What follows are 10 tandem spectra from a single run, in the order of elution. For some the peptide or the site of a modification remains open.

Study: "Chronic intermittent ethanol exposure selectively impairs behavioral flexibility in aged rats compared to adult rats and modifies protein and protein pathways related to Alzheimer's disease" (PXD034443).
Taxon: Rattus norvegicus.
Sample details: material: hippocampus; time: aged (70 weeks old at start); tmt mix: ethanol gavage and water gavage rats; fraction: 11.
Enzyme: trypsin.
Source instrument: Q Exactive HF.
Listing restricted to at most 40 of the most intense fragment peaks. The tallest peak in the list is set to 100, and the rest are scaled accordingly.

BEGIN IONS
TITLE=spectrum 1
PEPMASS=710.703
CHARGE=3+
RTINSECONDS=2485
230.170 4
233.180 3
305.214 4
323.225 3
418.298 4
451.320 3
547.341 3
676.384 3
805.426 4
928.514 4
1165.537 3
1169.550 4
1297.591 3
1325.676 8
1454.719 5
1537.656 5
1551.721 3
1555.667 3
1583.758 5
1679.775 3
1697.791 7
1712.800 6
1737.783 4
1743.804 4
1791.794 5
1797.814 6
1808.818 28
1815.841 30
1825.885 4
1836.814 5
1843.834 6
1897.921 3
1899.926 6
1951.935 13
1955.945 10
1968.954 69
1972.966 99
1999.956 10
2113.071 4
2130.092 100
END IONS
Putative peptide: [TMTpro]-LEEEGGPGEQAQQK[TMTpro] and a sodium ion in place of a proton (+21.982 Da), position not fixed by the fragments (0.40); alternatively other (0.60)
Precursor neutral mass: 2129.087 Da
Assignments:
- 305.214: tag ion
- 418.298: b1
- 451.320: y1
- 547.341: b2
- 676.384: b3
- 805.426: b4
- 1325.676: y10
- 1454.719: y11
- 1551.721: b12
- 1583.758: y12
- 1679.775: b13
- 1712.800: y13
- 2130.092: prec

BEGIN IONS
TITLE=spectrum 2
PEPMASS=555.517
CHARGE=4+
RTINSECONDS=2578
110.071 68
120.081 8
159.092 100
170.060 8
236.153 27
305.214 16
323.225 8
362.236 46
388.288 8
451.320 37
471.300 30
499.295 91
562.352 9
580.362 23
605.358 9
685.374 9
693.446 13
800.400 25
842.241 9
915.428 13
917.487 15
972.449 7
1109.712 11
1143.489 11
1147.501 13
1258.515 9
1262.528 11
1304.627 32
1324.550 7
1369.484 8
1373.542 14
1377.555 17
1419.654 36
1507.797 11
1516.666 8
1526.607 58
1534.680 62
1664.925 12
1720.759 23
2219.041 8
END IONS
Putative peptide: [TMTpro]-GHWDDGTNDSDLEK[TMTpro] + a sodium ion in place of a proton (+21.982 Da) (site open) (0.90)
Precursor neutral mass: 2218.039 Da
Assignments:
- 110.071: Imm-H
- 159.092: Imm-W
- 305.214: tag ion
- 362.236: b1
- 451.320: y1
- 471.300: a2
- 499.295: b2
- 562.352: y2-H2O
- 580.362: y2
- 685.374: b3
- 693.446: y3
- 800.400: b4
- 915.428: b5
- 972.449: b6
- 1304.627: y9
- 1324.550: b9
- 1419.654: y10
- 1516.666: y11-H2O
- 1526.607: b11
- 1534.680: y11
- 1720.759: y12
- 2219.041: prec

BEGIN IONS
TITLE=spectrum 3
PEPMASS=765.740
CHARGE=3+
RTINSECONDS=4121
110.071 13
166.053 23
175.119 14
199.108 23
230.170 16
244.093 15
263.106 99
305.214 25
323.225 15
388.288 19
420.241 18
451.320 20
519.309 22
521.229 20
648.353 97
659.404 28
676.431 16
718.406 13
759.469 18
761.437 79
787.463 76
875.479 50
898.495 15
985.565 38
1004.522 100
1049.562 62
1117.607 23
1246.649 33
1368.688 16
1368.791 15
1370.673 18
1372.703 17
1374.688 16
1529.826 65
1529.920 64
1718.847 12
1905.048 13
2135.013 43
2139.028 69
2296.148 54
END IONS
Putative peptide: [TMTpro]-DVELNELEPEK[TMTpro]QPM[Oxidation] (0.98)
Calculated monoisotopic mass: 2294.1961 Da
Explained intensity: 60%
From protein: Amino acid transporter heavy chain SLC3A2 (Slc3a2, Q794F9)
Protein's organism: Rattus norvegicus
Precursor neutral mass: 2294.198 Da
Assignments:
- 166.053: y1
- 199.108: y2-CH4SO
- 244.093: internal-NE
- 263.106: y2
- 305.214: tag ion
- 420.241: b1
- 519.309: b2
- 648.353: b3
- 659.404: internal-PEK[TMTpro]
- 759.469: y4-CH4SO
- 761.437: b4
- 787.463: internal-PEK[TMTpro]Q
- 875.479: b5
- 985.565: y6-CH4SO
- 1004.522: b6
- 1049.562: y6
- 1117.607: b7
- 1246.649: b8
- 1905.048: b11

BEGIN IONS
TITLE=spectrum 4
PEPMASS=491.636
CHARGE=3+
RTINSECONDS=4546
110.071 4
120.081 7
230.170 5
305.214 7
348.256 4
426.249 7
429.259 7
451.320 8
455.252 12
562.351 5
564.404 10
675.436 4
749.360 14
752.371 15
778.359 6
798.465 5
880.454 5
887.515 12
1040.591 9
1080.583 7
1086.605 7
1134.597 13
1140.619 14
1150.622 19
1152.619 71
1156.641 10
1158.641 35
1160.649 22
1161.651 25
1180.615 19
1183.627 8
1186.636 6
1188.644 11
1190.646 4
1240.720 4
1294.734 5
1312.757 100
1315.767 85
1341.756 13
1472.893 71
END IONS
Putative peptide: [TMTpro]-GLSLPDIK[TMTpro] with a sodium ion in place of a proton (+21.982 Da); the site is not settled (0.40); alternatively other (0.60)
Precursor neutral mass: 1471.886 Da
Assignments:
- 305.214: tag ion
- 451.320: y1
- 562.351: b3
- 564.404: y2
- 675.436: b4
- 798.465: y4
- 1472.893: prec

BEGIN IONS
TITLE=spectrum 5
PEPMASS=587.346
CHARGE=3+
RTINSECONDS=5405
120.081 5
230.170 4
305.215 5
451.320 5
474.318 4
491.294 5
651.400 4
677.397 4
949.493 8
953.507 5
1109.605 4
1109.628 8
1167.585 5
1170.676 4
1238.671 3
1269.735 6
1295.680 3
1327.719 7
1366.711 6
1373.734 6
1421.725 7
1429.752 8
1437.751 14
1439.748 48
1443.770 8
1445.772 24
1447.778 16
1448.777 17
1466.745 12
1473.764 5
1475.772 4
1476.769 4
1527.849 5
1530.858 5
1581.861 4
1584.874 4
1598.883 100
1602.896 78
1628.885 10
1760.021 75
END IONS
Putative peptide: unknown
Precursor neutral mass: 1759.016 Da

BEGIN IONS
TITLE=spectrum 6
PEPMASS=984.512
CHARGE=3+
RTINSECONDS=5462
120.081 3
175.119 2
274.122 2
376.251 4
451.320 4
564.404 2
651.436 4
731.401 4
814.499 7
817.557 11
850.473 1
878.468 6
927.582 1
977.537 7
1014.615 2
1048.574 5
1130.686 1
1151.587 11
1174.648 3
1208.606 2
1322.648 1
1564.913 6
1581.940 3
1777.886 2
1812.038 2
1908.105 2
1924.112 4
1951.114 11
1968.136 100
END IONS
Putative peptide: [TMTpro]-APSGNFVAC[Carbamidomethyl]GGLDNIC[Carbamidomethyl]SIYSLK[TMTpro] (0.99)
Calculated monoisotopic mass: 2950.5178 Da
Explained intensity: 27%
Precursor neutral mass: 2950.514 Da
Assignments:
- 120.081: Imm-F
- 376.251: b1
- 451.320: y1
- 564.404: y2
- 651.436: y3
- 731.401: b5
- 814.499: y4
- 850.473: a6
- 878.468: b6
- 927.582: y5
- 977.537: b7
- 1014.615: y6
- 1048.574: b8
- 1174.648: y7
- 1208.606: b9
- 1322.648: b11
- 1777.886: b15

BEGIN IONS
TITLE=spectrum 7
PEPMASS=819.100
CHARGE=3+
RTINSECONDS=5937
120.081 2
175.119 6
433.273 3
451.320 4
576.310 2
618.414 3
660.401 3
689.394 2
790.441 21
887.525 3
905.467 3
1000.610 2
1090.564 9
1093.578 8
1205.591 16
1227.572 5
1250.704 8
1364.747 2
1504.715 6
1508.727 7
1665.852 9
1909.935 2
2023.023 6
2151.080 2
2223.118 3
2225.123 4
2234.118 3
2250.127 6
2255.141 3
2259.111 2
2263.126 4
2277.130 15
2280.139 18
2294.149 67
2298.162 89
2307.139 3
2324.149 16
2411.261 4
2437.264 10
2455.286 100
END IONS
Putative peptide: [TMTpro]-QLNLNLLDNWDTLGSTVGR, carrying a sodium ion in place of a proton (+21.982 Da) at an undetermined site (0.90)
From protein: Apolipoprotein A-I (Apoa1, P04639)
Protein's organism: Rattus norvegicus
Precursor neutral mass: 2454.278 Da
Assignments:
- 175.119: y1
- 433.273: b1
- 576.310: y6
- 660.401: b3
- 689.394: y7
- 790.441: y8
- 887.525: b5
- 905.467: y9
- 1000.610: b6
- 1205.591: y11
- 1250.704: b8
- 1364.747: b9
- 1665.852: b11
- 1909.935: y17
- 2023.023: y18
- 2455.286: prec

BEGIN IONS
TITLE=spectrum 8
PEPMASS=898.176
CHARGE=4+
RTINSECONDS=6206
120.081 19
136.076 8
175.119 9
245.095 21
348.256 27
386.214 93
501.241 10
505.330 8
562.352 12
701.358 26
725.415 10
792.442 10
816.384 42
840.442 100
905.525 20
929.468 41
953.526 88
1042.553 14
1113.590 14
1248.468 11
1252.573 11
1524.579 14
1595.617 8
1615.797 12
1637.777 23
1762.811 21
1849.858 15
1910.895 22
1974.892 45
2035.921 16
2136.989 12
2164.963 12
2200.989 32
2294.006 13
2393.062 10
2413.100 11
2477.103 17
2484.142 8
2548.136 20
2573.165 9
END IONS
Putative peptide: [TMTpro]-SLGYDLPM[Oxidation]VEEGEPDPEFEAILDTVDPNR and a sodium ion in place of a proton (+21.982 Da), position not fixed by the fragments (0.85); alternatively [TMTpro]-SLGYDLP[Oxidation]MVEEGEPDPEFEAILDTVDPNR with a sodium ion in place of a proton (+21.982 Da); the site is not settled (0.05)
Precursor neutral mass: 3588.675 Da
Assignments, assuming the first:
- 120.081: Imm-F
- 136.076: Imm-Y
- 175.119: y1
- 245.095: internal-PM[Oxidation]
- 386.214: y3
- 501.241: y4
- 505.330: b2
- 562.352: b3
- 701.358: y6
- 725.415: b4
- 816.384: y7
- 840.442: b5
- 929.468: y8
- 953.526: b6
- 1042.553: y9
- 1113.590: y10
- 1615.797: y14
- 1849.858: y16
- 1910.895: b15-CH4SO
- 1974.892: b15
- 2035.921: y18
- 2136.989: b17-CH4SO
- 2164.963: y19
- 2200.989: b17
- 2294.006: y20
- 2393.062: y21
- 2413.100: b19-CH4SO
- 2477.103: b19
- 2484.142: b20-CH4SO
- 2548.136: b20
- 2573.165: y23-CH4SO

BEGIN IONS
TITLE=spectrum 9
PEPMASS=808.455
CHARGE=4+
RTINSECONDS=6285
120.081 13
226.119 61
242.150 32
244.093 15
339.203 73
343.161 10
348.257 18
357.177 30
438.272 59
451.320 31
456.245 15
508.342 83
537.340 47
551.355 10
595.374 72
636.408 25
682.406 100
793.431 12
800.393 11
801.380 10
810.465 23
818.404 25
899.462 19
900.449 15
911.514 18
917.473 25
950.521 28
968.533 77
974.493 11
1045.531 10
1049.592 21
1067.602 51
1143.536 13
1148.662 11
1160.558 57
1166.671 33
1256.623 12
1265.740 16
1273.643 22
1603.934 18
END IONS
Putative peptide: LQDVFNTVGADIIQLPQIVVVGTQSSGK[TMTpro] (0.99)
Calculated monoisotopic mass: 3229.7883 Da
Explained intensity: 98%
From protein: Dynamin-1-like protein (Dnm1l, O35303)
Protein's organism: Rattus norvegicus
Precursor neutral mass: 3229.791 Da
Assignments:
- 120.081: Imm-F
- 226.119: internal-PQ
- 242.150: b2
- 244.093: internal-QD
- 339.203: internal-QLP
- 343.161: internal-QDV
- 357.177: b3
- 438.272: internal-PQIV
- 451.320: y1
- 456.245: b4
- 508.342: y2
- 537.340: internal-PQIVV
- 595.374: y3
- 636.408: internal-PQIVVV
- 682.406: y4
- 793.431: y5-NH3
- 800.393: b7-H2O
- 801.380: b7-NH3
- 810.465: y5
- 818.404: b7
- 899.462: b8-H2O
- 900.449: b8-NH3
- 911.514: y6
- 917.473: b8
- 950.521: y7-H2O
- 968.533: y7
- 974.493: b9
- 1045.531: b10
- 1049.592: y8-H2O
- 1067.602: y8
- 1143.536: b11-NH3
- 1148.662: y9-H2O
- 1160.558: b11
- 1166.671: y9
- 1256.623: b12-NH3
- 1265.740: y10
- 1273.643: b12
- 1603.934: y13

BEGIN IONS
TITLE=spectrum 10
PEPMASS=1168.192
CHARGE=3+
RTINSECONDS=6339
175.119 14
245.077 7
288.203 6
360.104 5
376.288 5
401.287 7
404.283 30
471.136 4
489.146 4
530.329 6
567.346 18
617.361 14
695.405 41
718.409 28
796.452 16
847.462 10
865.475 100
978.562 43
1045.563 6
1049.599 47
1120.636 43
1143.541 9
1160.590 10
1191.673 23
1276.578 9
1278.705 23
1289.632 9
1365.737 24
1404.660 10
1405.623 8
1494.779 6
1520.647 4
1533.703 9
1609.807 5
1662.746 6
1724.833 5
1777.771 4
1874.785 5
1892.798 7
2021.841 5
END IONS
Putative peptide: [TMTpro]-VYQTS[Phospho]PTDEDEEDDESSAAALFTSELLR (0.98)
Calculated monoisotopic mass: 3501.5521 Da
Explained intensity: 88%
From protein: non-specific serine/threonine protein kinase (Tnik, A0A0G2K490)
Protein's organism: Rattus norvegicus
Precursor neutral mass: 3501.554 Da
Assignments:
- 175.119: y1
- 245.077: internal-DE
- 288.203: y2
- 360.104: internal-DED
- 376.288: a1
- 401.287: y3
- 404.283: b1
- 489.146: internal-DEDE
- 530.329: y4
- 567.346: b2
- 617.361: y5
- 695.405: b3
- 718.409: y6
- 796.452: b4
- 847.462: y7-H2O
- 865.475: y7
- 978.562: y8
- 1049.599: y9
- 1120.636: y10
- 1143.541: b7-H2O
- 1191.673: y11
- 1276.578: b8
- 1278.705: y12
- 1365.737: y13
- 1405.623: b9
- 1494.779: y14
- 1520.647: b10
- 1609.807: y15
- 1724.833: y16